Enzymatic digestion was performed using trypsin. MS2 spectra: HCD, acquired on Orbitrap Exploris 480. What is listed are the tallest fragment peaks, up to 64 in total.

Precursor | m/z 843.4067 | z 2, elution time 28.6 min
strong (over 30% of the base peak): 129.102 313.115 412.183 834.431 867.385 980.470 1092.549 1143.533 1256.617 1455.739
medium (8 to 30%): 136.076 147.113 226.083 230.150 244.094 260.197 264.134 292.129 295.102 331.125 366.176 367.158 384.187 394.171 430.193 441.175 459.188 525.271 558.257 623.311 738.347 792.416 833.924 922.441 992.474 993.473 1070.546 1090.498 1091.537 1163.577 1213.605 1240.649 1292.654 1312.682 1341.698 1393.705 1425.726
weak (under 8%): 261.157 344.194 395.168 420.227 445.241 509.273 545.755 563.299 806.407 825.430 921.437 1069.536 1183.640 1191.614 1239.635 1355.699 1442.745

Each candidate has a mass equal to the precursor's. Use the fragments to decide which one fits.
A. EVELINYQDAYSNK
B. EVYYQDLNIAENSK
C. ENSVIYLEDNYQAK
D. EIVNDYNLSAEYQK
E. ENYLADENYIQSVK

Pick C, ENSVIYLEDNYQAK. Matches (b and y ions) = 2 for A, 1 for B, 12 for C, 1 for D and 3 for E.

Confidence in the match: high
Identified fragments:
* 129.10 = y1-H2O+
* 136.08 = imm. Y
* 147.11 = y1+
* 226.08 = b2-H2O+
* 244.09 = b2+
* 264.13 = internal YQ-CO
* 292.13 = internal YQ
* 313.12 = b3-H2O+
* 331.13 = b3+
* 412.18 = b4-H2O+
* 430.19 = b4+
* 509.27 = y4+
* 525.27 = b5-H2O+
* 623.31 = y5+
* 738.35 = y6+
* 867.39 = y7+
* 980.47 = y8+
* 1143.53 = y9+
* 1256.62 = y10+
* 1355.70 = y11+